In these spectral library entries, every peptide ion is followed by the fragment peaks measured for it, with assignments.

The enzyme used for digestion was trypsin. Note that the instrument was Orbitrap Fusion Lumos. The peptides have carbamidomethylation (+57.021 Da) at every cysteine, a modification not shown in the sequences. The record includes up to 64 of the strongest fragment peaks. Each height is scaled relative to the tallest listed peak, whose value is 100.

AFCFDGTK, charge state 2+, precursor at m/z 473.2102
110.071 / 5%
116.016 / 2%
120.081 / 98% = Imm-F
129.102 / 8% = y1-H2O
129.111 / 1%
130.086 / 4% = y1-NH3
133.043 / 18% = Imm-C(cam)
136.075 / 5%
147.113 / 10% = y1
157.096 / 2%
159.076 / 2% = int GT
165.102 / 8%
173.128 / 2%
175.118 / 2%
185.092 / 3%
185.165 / 6%
191.117 / 82% = a2
214.161 / 1%
219.113 / 10% = b2
230.149 / 2% = y2-H2O
248.160 / 4% = y2
249.159 / 2%
256.504 / 1%
263.085 / 4%
269.160 / 2%
280.111 / 18% = int FC-CO
287.173 / 3% = y3-H2O
288.131 / 2%
291.078 / 4%
305.181 / 39% = y3
308.106 / 10% = int FC
331.207 / 3%
332.210 / 4%
355.645 / 2% = y6-NH3++
366.200 / 3%
366.701 / 7%
379.141 / 3% = b3
402.198 / 4% = y4-H2O
420.208 / 19% = y4
423.132 / 7% = int CFD
437.692 / 3% = y7++
446.235 / 2%
447.235 / 2%
448.240 / 4%
454.065 / 1%
455.270 / 2%
480.156 / 3% = int CFDG
546.313 / 2%
547.310 / 4%
549.267 / 4% = y5-H2O
553.207 / 2%
563.193 / 3%
567.276 / 36% = y5
581.202 / 2%
633.345 / 2%
634.337 / 4%
635.342 / 5%
709.297 / 9% = y6-H2O
710.289 / 8%
727.306 / 100% = y6
730.388 / 2%
731.392 / 4%
732.396 / 10%
874.377 / 5% = y7
Confidence in the match: almost certain